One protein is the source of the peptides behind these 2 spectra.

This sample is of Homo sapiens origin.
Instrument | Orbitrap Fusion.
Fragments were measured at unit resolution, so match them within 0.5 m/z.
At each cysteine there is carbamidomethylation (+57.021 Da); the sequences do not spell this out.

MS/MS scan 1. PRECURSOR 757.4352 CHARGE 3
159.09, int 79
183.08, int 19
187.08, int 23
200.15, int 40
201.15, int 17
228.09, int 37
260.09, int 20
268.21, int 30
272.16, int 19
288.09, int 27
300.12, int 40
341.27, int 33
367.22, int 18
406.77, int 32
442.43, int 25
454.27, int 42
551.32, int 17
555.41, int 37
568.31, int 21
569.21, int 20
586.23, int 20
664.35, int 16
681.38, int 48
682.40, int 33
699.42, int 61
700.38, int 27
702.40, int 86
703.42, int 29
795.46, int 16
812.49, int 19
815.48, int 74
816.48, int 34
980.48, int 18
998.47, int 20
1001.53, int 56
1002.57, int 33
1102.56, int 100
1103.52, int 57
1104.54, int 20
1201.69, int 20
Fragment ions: [(268.21, "y2 +LK(+8.01)"), (367.22, "y3 +V"), (454.27, "y4 +S"), (555.41, "y5 +T"), (702.40, "y6 +F"), (815.48, "y7 +L"), (1001.53, "y8 +W"), (1102.56, "y9 +T"), (1201.69, "y10 +V"), (228.09, "b2 +QV"), (341.27, "b3 +L"), (586.23, "b6 +SGT"), (699.42, "b7 +L"), (812.49, "b8 +L"), (442.43, "b9++ +A"), (998.47, "b10 +D"), (568.31, "b6-H2O"), (681.38, "b7-H2O"), (795.46, "b8-NH3"), (980.48, "b10-H2O"), (200.15, "a2"), (159.09, "Imm-W"), (700.38, "b7 isotope"), (703.42, "y6 isotope"), (816.48, "y7 isotope"), (1002.57, "y8 isotope"), (1103.52, "y9 isotope")]
Shortlist:
* QVLSGTLLADAVTWLFTSVLK(+8.01), very strong

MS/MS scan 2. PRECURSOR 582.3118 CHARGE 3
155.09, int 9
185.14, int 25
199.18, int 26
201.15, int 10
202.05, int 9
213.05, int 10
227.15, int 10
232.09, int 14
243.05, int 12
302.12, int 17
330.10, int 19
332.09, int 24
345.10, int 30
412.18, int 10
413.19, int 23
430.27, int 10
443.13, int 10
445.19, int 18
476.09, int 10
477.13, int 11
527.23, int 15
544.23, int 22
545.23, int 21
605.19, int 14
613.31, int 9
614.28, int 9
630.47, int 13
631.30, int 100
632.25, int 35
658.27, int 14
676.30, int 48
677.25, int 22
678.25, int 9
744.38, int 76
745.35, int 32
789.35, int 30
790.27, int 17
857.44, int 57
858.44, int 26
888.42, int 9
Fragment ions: [(155.09, "y1 +K(+8.01)"), (302.12, "y2 +F"), (430.27, "y3 +Q"), (544.23, "y4 +N"), (631.30, "y5 +S"), (744.38, "y6 +I"), (857.44, "y7 +L"), (232.09, "b2 +CA"), (345.10, "b3 +L"), (476.09, "b4 +M"), (605.19, "b5 +E"), (676.30, "b6 +A"), (789.35, "b7 +L"), (888.42, "b8 +V"), (445.19, "b8++"), (412.18, "y3-H2O"), (413.19, "y3-NH3"), (527.23, "y4-NH3"), (613.31, "y5-H2O"), (614.28, "y5-NH3"), (658.27, "b6-H2O or b12++"), (632.25, "y5 isotope"), (677.25, "b6 isotope"), (745.35, "y6 isotope"), (790.27, "b7 isotope"), (858.44, "y7 isotope")]
Shortlist:
* CALMEALVLISNQFK(+8.01), very strong

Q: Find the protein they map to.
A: Exportin-5 (XPO5, Q9HAV4).

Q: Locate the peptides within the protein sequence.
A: CALMEALVLISNQFK (646-660), QVLSGTLLADAVTWLFTSVLK (1058-1078).

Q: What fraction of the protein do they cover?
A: 36 out of 1204 residues (3%).